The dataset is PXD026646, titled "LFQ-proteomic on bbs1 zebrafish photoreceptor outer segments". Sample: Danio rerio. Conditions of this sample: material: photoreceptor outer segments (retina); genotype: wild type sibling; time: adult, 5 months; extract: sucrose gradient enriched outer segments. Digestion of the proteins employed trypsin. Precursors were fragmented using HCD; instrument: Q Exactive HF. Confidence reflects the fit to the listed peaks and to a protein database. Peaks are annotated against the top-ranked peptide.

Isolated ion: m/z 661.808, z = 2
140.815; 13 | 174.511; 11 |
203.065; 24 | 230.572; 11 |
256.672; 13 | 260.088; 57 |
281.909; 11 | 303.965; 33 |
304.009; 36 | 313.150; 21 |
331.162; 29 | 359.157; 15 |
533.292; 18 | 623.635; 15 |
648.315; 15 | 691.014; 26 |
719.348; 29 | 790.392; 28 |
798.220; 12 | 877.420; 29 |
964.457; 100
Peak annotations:
533.29  y5
648.32  y6
719.35  y7
790.39  y8
877.42  y9
964.46  y10
203.07  b2
260.09  b3
359.16  b4
331.16  a4
Potential peptides:
1) SDGVSSAADGSELK (confident)
Calculated mass: 1321.5998 Da
Backbone bonds with an ion: 8 of 13
Protein: Protein FAM210B, mitochondrial (fam210b, A0A8M1N7Q3)
Residues: 100-113
Protein's organism: Danio rerio
Observed mass: 1321.601 Da
Order not fixed by the main ion series: S1-D2, G10-K14